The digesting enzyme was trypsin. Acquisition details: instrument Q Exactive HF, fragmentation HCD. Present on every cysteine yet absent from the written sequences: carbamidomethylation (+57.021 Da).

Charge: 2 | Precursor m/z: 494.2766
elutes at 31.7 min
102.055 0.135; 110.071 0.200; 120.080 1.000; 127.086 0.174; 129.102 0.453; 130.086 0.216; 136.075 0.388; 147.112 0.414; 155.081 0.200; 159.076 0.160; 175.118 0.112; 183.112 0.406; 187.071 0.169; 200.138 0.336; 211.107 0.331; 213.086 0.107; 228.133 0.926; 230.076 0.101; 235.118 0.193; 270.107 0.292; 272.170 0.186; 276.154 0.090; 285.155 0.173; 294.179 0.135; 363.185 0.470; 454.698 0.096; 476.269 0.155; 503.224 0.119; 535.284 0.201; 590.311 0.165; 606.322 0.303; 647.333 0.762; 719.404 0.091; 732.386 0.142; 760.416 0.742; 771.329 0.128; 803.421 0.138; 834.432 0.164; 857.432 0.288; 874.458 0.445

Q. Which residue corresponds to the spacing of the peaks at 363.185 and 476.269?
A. The separation is 113.084, consistent with leucine or isoleucine (L/I) at residue mass 113.084.

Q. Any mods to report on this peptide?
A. No.

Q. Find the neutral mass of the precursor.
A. Subtract 1.00728 from the m/z and multiply the result by 2: 986.539 Da.

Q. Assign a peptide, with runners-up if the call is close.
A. LNLGNISEK
Match confidence: 99%

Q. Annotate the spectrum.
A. y1 147.112 | y2 276.154 | y3 363.185 | y4 476.269 | y5 590.311 | y6 647.333 | y7 760.416 | y8 874.458 | b2 228.133 | y1-H2O 129.102 | y1-NH3 130.086 | y8-NH3 857.432 | b2-NH3 211.107 | a2 200.138 | internal NLG 285.155 | imm. E 102.055